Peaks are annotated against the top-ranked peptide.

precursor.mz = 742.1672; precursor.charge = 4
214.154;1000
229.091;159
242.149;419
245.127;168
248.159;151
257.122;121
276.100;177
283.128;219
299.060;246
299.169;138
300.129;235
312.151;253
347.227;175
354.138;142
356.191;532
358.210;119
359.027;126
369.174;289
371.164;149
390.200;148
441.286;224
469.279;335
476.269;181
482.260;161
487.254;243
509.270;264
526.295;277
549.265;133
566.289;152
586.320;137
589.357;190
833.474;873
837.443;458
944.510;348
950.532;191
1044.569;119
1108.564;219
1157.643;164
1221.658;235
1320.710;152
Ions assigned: y2 at 248.159, y3 at 347.227, y4 at 476.269, y5 at 589.357, y7 at 833.474, y9 at 1108.564, y10 at 1221.658, y11 at 1320.710, b2 at 242.149, b3 at 299.169, b4 at 356.191, b5 at 469.279, b6 at 526.295, b9 at 837.443, b10 at 950.532, y8-NH3 at 944.510, y9-CH4SO at 1044.569, y10-CH4SO at 1157.643, a2 at 214.154, internal-NN at 229.091, internal-PF at 245.127, internal-NAA at 257.122, internal-M(ox)Q at 276.100, internal-NNA at 300.129, internal-PVD at 312.151, internal-PFL at 358.210, internal-GPVD at 369.174, internal-NNAA at 371.164, internal-FLE at 390.200, internal-PFLE at 487.254, internal-PFLEV at 586.320
Plausible peptides: {"(cam)-ALGGIGPVDLLVNNAALVIM(ox)QPFLEVTK": "medium"}
Precursor neutral mass: 2964.640 Da

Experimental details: Experimental condition: genotype: wild type. Protease for the digest: trypsin. Fragmentation technique: HCD.